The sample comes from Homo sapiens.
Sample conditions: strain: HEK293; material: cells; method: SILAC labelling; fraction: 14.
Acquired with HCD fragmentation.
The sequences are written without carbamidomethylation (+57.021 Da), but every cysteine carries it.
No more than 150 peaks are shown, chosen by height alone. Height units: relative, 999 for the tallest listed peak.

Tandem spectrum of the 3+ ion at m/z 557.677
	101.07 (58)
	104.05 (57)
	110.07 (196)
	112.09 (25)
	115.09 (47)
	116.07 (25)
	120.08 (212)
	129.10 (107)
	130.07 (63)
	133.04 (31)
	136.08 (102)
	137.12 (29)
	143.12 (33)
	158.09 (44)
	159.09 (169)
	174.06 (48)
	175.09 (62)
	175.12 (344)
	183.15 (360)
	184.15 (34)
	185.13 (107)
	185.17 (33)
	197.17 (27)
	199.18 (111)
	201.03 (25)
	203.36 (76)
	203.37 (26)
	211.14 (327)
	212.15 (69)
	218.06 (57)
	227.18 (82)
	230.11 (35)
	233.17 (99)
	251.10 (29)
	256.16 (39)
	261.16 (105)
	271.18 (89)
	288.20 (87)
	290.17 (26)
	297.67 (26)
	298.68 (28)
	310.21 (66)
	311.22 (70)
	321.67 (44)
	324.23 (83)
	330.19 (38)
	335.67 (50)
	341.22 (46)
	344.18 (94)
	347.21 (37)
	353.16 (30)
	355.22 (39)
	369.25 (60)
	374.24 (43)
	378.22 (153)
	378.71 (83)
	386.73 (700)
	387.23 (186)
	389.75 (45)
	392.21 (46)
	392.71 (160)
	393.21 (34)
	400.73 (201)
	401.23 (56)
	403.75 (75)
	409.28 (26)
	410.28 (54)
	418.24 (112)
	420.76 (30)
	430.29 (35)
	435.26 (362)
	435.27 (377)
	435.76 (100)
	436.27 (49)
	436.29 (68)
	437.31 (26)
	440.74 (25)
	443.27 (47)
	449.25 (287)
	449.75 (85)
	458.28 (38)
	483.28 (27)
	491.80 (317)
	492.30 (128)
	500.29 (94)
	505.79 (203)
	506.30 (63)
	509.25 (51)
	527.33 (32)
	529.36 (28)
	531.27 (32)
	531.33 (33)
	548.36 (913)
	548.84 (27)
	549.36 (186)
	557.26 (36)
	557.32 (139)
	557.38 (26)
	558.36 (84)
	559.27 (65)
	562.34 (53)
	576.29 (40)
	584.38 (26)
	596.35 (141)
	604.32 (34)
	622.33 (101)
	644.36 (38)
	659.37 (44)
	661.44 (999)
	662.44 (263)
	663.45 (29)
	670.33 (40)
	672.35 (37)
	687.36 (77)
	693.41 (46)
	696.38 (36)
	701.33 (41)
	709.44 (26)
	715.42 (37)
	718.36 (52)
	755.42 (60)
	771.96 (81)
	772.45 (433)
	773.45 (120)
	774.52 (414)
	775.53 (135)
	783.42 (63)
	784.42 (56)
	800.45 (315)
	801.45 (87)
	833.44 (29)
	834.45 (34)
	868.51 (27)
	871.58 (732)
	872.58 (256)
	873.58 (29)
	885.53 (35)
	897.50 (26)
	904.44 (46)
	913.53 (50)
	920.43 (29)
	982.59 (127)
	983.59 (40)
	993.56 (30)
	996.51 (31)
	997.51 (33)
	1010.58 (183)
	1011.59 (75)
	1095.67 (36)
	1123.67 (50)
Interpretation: KLRECLPLIIFLR, 99%
Modified residues: only the fixed ones
Bond coverage: 11 of 12
Organism: Homo sapiens
Precursor neutral mass: 1670.009 Da
Order taken from the database: R3-E4
Matched peaks:
y5: 661.44
y4: 548.36
y7: 871.58
a6: 772.45
y6: 774.52
y3: 435.27
internal LP-CO: 183.15
y1: 175.12
internal LP: 211.14
b6: 800.45
b7 2+: 449.25
y5 iso1: 662.44
y7 iso1: 872.58
F immonium: 120.08
b8 2+: 505.79
b6 2+: 400.73
y4 iso1: 549.36
b8: 1010.58
y6 iso1: 775.53
a8: 982.59
a6 iso1: 773.45
y3-NH3: 418.24
internal LI-CO: 199.18
internal IF: 261.16
internal IF-CO: 233.17
b5 2+: 344.18
y2-NH3: 271.18
y2: 288.20
b6 iso1: 801.45
b7 2+ iso1: 449.75
internal LPL: 324.23
internal LI: 227.18
y12 2+: 771.96
b5: 687.36
b8 iso1: 1011.59
internal LP iso1: 212.15
y7 2+: 436.29
internal LREC: 559.27
b6-NH3: 783.42
b8 2+ iso1: 506.30
b6-NH3 iso1: 784.42
b6 2+ iso1: 401.23
b9 2+: 562.34
b5-NH3 2+: 335.67
b9: 1123.67
y3 iso1: 436.27
b6-NH3 2+: 392.21
a5: 659.37
y1-NH3: 158.09
internal IIF: 374.24
a8 iso1: 983.59
b5-NH3: 670.33
y11 2+: 715.42
a9: 1095.67
internal LP-CO iso1: 184.15
y4-NH3: 531.33
b4: 527.33
C(cam) immonium: 133.04
b8-NH3: 993.56
y7 iso2: 873.58
y5 iso2: 663.45
b7: 897.50
internal LPLI: 437.31
internal PLIIF: 584.38
b7-NH3 2+: 440.74
R-NH3 immonium: 112.09